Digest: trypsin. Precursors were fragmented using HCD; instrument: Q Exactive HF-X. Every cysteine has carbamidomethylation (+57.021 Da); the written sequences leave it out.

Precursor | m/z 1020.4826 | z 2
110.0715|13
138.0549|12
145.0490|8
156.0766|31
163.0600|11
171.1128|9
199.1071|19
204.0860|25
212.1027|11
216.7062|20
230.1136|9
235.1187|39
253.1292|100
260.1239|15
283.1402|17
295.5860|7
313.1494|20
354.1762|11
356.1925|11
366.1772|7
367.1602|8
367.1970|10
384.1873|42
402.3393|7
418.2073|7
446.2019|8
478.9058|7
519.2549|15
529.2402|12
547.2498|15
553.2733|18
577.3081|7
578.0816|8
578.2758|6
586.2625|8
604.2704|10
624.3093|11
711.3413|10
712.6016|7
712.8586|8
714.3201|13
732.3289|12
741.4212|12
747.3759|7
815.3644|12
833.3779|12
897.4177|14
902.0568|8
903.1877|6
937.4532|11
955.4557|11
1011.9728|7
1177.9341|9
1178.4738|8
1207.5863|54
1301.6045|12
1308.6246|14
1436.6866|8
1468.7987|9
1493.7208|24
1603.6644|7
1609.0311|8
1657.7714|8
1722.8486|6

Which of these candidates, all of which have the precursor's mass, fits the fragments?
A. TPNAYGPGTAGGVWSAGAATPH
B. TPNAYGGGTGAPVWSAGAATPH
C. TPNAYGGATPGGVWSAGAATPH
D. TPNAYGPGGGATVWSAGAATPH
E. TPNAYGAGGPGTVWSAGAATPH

C

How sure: near certain, 99%
Peak identities: [(110.0715, "Imm-H"), (156.0766, "y1"), (171.1128, "a2"), (199.1071, "b2"), (212.1027, "internal PN"), (230.1136, "internal GAT"), (235.1187, "y2-H2O"), (253.1292, "y2"), (283.1402, "internal PNA"), (313.1494, "b3"), (354.1762, "y3"), (356.1925, "a4"), (366.1772, "b4-H2O"), (367.1602, "b4-NH3"), (384.1873, "b4"), (446.2019, "internal PNAY"), (519.2549, "a5"), (529.2402, "b5-H2O"), (547.2498, "b5"), (553.2733, "y6"), (586.2625, "b6-H2O"), (604.2704, "b6"), (624.3093, "y7"), (711.3413, "y8"), (714.3201, "b8-H2O"), (732.3289, "b8"), (815.3644, "b9-H2O"), (833.3779, "b9"), (897.4177, "y9"), (1011.9728, "p-NH3++"), (1207.5863, "y13"), (1308.6246, "y14"), (1436.6866, "y16"), (1493.7208, "y17")]